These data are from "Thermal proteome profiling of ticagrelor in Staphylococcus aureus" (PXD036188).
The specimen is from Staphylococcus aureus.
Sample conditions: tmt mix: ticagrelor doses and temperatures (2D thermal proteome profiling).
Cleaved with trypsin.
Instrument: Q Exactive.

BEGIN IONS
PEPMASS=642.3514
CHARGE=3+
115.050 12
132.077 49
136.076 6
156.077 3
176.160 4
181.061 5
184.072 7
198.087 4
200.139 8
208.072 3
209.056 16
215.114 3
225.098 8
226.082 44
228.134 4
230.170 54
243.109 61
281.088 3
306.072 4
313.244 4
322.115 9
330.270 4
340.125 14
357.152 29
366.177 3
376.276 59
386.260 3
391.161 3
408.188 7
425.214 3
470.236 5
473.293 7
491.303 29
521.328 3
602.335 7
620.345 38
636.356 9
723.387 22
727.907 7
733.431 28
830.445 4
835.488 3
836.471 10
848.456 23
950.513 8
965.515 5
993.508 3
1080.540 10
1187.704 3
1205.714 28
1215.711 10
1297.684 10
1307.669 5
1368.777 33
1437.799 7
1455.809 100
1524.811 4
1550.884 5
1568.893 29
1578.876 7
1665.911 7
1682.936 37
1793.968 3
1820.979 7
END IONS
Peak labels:
376.28: y1
491.30: y2
620.35: y3
733.43: y4
848.46: y5
1205.71: y6
1368.78: y7
1455.81: y8
1568.89: y9
1682.94: y10
243.11: b2
357.15: b3
470.24: b4
473.29: y2-H2O
602.34: y3-H2O
830.45: y5-H2O
1187.70: y6-H2O
1437.80: y8-H2O
1550.88: y9-H2O
1665.91: y10-NH3
1793.97: y11-NH3
225.10: b2-H2O
226.08: b2-NH3
340.13: b3-NH3
215.11: a2
200.14: int(NI-CO)
228.13: int(NI)
521.33: int(YK(tmt))
636.36: int(YK(tmt)D)
723.39: int(SYK(tmt)D)
136.08: imm. Y
230.17: intact tag
First choice: NQNISYK(tmt)DLEDK(tmt)
Chance of being right: 99%
Mods: a TMT 6/10/11-plex tag on K7 and a TMT 6/10/11-plex tag on K12; Elemental formula: C78[13C]8H139N19[15N]2O28; Precursor mass error: +0.8 ppm; Cleavages seen: 10 of 11; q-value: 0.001; Observed mass: 1924.032 Da